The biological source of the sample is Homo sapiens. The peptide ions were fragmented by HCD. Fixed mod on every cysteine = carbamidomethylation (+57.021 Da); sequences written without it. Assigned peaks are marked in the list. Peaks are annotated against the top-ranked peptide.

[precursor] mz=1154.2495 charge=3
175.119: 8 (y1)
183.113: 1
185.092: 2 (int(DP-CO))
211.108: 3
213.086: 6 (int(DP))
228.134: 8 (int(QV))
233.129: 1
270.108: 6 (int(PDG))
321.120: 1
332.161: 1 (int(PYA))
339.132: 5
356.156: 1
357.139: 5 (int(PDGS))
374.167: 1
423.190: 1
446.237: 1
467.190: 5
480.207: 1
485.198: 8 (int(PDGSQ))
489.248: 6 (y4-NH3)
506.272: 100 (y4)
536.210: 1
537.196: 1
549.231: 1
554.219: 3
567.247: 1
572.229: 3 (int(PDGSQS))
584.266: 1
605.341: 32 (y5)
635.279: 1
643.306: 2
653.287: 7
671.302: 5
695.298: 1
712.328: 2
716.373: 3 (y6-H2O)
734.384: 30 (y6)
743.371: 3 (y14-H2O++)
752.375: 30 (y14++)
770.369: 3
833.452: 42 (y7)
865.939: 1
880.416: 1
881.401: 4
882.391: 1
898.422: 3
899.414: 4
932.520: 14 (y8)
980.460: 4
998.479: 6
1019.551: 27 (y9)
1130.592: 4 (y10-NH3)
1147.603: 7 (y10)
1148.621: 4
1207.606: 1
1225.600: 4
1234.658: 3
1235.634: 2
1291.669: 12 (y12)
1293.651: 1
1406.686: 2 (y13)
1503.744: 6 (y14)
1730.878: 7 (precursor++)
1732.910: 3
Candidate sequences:
* (carb)-AQVDPKKTIQMGSFRINPDGSQSVVEVPYAR [0.90]
Modifications: carbamylation on the N-terminus | Calculated monoisotopic mass: 3459.7569 Da | Backbone bonds with an ion: 11 of 30 | Protein match: Protein canopy homolog 2 (CNPY2, Q9Y2B0) | Position in protein: 43-73 | Neutral mass: 3459.727 Da